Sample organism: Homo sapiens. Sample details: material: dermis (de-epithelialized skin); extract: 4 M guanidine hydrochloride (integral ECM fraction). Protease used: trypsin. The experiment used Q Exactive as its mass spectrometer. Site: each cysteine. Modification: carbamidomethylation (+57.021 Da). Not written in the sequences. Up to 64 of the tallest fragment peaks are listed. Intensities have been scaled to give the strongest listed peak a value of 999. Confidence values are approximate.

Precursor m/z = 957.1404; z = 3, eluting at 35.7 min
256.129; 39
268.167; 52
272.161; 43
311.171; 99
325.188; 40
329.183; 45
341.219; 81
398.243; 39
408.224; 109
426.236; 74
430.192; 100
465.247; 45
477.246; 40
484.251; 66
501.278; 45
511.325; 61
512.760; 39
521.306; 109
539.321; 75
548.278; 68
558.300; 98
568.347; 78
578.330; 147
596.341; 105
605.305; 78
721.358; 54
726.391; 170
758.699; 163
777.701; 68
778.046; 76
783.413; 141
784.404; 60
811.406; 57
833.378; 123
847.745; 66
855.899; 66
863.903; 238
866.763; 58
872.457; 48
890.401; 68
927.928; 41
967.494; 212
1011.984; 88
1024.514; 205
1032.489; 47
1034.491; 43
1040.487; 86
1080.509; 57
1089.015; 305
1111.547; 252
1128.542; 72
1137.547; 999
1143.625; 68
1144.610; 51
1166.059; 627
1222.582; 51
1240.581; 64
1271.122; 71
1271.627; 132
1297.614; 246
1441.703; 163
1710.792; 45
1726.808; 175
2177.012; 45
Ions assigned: -
Call: unidentified
Observed mass: 2868.399 Da